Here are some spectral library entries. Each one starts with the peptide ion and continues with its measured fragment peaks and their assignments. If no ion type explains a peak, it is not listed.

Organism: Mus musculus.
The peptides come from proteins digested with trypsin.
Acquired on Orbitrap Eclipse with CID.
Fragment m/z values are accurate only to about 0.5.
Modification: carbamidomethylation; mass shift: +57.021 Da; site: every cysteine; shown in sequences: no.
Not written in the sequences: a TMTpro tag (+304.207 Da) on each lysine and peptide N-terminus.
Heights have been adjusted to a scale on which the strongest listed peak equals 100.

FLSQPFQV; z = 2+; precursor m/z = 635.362
228.08 2 y2-H2O+
246.09 4 y2+
452.32 3 b1+
490.36 46 y4+
491.42 2 y4+ 13C
565.37 5 b2+
626.45 13 precursor-H2O++
652.37 3 b3+
705.46 2 y6+
762.45 3 b4-H2O+
780.48 100 b4+
781.42 7 b4+ 13C
1024.57 17 b6+
Posterior probability: 99%